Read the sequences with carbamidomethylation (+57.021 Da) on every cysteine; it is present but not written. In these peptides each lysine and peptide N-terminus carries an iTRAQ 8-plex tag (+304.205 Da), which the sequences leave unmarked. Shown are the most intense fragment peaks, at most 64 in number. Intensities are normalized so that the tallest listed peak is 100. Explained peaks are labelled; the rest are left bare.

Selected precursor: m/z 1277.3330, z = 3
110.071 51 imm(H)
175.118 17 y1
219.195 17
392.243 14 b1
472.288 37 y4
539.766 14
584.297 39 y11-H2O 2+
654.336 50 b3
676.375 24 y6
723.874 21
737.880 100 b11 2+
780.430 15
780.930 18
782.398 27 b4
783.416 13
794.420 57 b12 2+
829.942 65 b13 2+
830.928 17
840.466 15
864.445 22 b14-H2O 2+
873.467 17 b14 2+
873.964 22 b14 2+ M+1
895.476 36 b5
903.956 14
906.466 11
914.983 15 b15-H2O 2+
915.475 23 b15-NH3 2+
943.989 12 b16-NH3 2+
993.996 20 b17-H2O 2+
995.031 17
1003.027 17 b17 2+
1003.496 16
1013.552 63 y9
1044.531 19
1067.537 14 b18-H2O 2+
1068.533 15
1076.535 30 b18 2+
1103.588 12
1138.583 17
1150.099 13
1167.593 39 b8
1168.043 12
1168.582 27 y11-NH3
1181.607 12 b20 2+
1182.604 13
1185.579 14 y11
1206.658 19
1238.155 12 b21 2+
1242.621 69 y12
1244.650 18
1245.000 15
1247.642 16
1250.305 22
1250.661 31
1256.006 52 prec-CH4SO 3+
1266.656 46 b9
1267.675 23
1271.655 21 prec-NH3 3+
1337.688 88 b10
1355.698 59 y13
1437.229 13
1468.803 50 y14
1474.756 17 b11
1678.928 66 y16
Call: SFDQISNAVAHIASTGTM[+15.9949]PIILGGDHSIGFPTVR
Match probability: 99%
Mods: oxidation on M18 | Formula: C162[13C]7H269N46[15N]O52S | Error: -0.1 ppm | Share of listed intensity explained: 75% | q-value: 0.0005 | Observed mass: 3828.977 Da | Stretches of unproven order: F2-D3, S6-A8, T15-T17, P19-I20, G24-D25, H26-I28, G29-F30, P31-V33

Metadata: Sampled organism(s): Phaeodactylum tricornutum. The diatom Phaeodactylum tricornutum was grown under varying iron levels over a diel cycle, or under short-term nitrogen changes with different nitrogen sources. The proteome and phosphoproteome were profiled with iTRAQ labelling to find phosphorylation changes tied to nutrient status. The peptides come from proteins digested with trypsin. The peptides were measured on LTQ Orbitrap Velos.